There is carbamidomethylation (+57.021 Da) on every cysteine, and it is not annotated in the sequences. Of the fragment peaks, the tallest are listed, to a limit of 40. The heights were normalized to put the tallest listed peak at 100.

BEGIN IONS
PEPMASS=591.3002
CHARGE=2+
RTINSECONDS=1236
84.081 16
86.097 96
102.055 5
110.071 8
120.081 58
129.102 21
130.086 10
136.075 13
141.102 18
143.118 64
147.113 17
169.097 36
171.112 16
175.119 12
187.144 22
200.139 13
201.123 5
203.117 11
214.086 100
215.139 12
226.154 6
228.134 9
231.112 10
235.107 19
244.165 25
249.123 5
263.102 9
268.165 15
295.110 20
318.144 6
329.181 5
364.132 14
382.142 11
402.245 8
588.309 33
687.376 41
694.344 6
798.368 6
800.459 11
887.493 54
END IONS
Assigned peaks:
86.097 → imm. L/I
102.055 → imm. E
120.081 → imm. F
175.119 → y1
200.139 → int LN-CO
201.123 → int SI
228.134 → int LN
231.112 → b2-CH4SO
295.110 → b2
318.144 → b3-CH4SO
364.132 → b3-H2O
382.142 → b3
402.245 → y3
588.309 → y5
687.376 → y6
800.459 → y7
887.493 → y8
Call: FM(ox)SIVGELNR, confident
Modifications: oxidation on M2 | Calculated mass: 1180.5910 Da | Precursor mass error: -4.4 ppm | Bonds covered: 6 of 9 | From protein: Alanine racemase (Cthe_2697, A3DIW7) | Measured neutral mass: 1180.586 Da | Stretches of unproven order: F1-M2, G6-E7, L8-N9

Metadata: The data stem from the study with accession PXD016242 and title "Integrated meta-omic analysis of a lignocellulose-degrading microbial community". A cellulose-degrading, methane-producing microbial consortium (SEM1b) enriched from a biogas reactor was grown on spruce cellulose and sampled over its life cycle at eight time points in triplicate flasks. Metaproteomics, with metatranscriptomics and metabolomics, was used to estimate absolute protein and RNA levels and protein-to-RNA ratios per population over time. Digested with trypsin. Fragmentation: HCD; instrument: Q Exactive.